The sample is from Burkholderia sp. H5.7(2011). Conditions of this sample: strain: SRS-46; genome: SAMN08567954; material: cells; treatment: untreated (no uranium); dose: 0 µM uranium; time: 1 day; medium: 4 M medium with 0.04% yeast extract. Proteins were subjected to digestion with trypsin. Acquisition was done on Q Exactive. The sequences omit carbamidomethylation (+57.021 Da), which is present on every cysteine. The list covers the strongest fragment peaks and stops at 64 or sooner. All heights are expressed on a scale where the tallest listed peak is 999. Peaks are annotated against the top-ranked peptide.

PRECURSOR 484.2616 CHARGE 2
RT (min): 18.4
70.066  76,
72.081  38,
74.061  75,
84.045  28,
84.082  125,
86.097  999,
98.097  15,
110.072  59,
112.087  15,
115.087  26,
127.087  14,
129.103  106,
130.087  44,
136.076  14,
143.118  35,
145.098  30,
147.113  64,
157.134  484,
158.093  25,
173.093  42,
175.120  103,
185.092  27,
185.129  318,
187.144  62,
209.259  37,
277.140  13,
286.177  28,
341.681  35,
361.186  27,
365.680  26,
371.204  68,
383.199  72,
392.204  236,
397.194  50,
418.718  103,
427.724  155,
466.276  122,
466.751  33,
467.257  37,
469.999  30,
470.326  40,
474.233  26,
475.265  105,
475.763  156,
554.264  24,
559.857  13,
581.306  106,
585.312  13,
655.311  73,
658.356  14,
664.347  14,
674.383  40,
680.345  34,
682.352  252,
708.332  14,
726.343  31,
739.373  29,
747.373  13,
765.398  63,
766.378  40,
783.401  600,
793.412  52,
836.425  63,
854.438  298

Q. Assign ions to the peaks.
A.
74.061	immonium T
84.082	immonium K-NH3
86.097	immonium L/I
112.087	immonium R-NH3
129.103	y1-H2O
130.087	y1-NH3
136.076	immonium Y
145.098	internal AT-CO
147.113	y1
157.134	a2
173.093	internal AT
185.129	b2
286.177	b3
341.681	y5++
383.199	y6-H2O++
392.204	y6++
418.718	y7-H2O++
427.724	y7++
466.276	y3
474.233	internal TTDR
475.265	p-H2O++
581.306	y4
658.356	b6
664.347	y5-H2O
682.352	y5
765.398	y6-H2O
766.378	y6-NH3
783.401	y6
836.425	y7-H2O
854.438	y7

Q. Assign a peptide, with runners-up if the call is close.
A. LATTDRYK
How sure: confident
Next best: nothing close

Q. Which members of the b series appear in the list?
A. b2, b3 and b6.

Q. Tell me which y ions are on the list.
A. y1, y3, y4, y5, y6 and y7.